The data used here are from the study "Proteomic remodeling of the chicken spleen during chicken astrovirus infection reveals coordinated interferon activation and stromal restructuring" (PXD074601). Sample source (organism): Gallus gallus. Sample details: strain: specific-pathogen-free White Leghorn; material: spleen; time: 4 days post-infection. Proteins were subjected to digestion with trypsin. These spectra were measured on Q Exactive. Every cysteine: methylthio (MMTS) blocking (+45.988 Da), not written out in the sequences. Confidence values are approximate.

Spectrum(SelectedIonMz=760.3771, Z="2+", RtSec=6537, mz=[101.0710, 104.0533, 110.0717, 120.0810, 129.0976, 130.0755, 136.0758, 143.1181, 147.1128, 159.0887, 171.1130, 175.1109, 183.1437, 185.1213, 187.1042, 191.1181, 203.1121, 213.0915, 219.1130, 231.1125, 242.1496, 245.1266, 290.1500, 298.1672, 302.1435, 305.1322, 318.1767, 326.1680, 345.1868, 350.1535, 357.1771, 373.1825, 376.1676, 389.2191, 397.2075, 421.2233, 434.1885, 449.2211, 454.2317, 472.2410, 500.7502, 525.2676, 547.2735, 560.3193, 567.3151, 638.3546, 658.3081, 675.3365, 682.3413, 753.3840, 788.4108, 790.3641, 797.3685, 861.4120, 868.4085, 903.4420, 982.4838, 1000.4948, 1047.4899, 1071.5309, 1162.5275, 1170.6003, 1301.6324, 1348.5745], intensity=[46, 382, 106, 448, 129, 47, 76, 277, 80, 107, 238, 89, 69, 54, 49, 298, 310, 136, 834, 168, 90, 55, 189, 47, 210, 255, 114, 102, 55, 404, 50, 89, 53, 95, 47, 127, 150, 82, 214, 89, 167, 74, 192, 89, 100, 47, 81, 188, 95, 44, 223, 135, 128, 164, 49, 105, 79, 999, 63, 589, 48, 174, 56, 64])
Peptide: FAMVAPDIQIDDGK, 99%
Mods: none
Mass error: +0.5 ppm
Intensity explained: 64%
Bonds covered: 10 of 13
Source protein: SUMO-activating enzyme subunit 2 (UBA2, A0A8V0Y6B5)
Protein positions: 456-469
Species: Gallus gallus
Order not shown by the fragments: F1-A2, D11-G13
Assigned peaks:
- y1, 147.1128
- y4, 434.1885
- y5, 547.2735
- y6, 675.3365
- y7, 788.4108
- y8, 903.4420
- y9, 1000.4948
- y9++, 500.7502
- y10, 1071.5309
- y11, 1170.6003
- y12, 1301.6324
- b2, 219.1130
- b3, 350.1535
- b4, 449.2211
- y6-NH3, 658.3081
- y9-H2O, 982.4838
- a2, 191.1181
- internal VA-CO, 143.1181
- internal VA, 171.1130
- internal IQ, 242.1496
- internal DIQ, 357.1771
- internal APDI, 397.2075
- internal PDIQ, 454.2317
- internal PDIQI, 567.3151
- internal PDIQID, 682.3413
- imm(Q), 101.0710
- imm(M), 104.0533
- imm(F), 120.0810